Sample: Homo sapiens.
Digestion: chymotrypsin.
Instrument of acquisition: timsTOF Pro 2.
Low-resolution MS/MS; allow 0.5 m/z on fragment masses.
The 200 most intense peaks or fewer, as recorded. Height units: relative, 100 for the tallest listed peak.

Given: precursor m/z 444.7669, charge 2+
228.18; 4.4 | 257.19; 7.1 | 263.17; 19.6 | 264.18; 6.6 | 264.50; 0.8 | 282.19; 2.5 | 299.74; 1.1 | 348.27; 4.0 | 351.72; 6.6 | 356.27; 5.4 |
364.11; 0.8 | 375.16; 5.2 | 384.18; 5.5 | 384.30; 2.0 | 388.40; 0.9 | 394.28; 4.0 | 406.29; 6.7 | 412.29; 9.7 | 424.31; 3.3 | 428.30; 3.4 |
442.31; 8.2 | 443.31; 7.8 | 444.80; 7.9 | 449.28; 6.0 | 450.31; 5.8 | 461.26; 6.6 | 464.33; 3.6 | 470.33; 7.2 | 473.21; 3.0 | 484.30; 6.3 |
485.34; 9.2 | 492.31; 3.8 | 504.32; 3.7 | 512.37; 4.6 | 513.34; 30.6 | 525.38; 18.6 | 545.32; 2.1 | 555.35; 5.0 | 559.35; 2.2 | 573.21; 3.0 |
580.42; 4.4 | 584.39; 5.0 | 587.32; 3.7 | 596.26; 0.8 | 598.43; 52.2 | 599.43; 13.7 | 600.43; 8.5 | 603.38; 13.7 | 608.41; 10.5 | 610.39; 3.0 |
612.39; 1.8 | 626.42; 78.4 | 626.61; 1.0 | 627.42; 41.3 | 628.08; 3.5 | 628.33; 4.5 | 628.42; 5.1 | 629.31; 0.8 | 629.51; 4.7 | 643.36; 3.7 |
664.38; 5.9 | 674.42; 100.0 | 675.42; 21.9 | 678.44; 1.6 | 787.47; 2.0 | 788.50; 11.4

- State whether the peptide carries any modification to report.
  Negative.

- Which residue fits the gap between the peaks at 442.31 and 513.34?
  The gap comes to 71.03. The residue that fits is alanine (A), residue mass 71.04.

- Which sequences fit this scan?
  {"TIARALPF": "very strong, 99%"}

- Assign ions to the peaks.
  y2 263.17
b4-18 424.31
b4 442.31
a5 485.34
b5 513.34
a6 598.43
y5 603.38
b6-18 608.41
b6 626.42
y6 674.42
y6 13C 675.42

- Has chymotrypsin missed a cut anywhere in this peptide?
  It has none.

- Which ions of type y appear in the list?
  y2, y5 and y6.